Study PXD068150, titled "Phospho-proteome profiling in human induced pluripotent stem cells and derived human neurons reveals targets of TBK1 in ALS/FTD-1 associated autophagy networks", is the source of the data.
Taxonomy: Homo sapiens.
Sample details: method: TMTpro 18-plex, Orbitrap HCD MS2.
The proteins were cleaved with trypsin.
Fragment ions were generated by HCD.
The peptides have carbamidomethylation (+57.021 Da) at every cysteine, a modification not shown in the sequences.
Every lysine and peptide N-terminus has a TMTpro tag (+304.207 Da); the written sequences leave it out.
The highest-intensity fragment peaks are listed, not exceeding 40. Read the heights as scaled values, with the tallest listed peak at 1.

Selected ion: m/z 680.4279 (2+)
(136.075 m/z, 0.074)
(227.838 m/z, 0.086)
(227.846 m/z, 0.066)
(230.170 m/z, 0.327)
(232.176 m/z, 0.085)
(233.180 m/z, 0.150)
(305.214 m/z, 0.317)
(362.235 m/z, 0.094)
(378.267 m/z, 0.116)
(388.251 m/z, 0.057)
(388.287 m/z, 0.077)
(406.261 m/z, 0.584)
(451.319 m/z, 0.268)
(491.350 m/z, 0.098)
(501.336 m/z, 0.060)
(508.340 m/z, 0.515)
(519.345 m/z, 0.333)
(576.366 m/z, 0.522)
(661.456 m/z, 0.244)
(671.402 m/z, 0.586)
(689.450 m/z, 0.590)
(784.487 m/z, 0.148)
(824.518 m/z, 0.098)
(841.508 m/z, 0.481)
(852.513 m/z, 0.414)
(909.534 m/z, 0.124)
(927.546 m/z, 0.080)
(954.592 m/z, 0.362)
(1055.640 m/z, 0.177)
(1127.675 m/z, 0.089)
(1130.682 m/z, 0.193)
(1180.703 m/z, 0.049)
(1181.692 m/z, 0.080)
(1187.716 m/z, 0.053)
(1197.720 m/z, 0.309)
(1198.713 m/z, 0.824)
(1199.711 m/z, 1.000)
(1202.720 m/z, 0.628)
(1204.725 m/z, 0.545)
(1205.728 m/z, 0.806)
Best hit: TLGLYGK - 0.80 or TLGIYGK - 0.20
Peak labels for the leading candidate: 136.08 (immonium Y), 305.21 (intact tag), 378.27 (a1), 406.26 (b1), 451.32 (y1), 491.35 (a2), 501.34 (b2-H2O), 508.34 (y2), 519.35 (b2), 576.37 (b3), 661.46 (a4), 671.40 (y3), 689.45 (b4), 784.49 (y4), 824.52 (a5), 841.51 (y5), 852.51 (b5), 909.53 (b6), 954.59 (y6)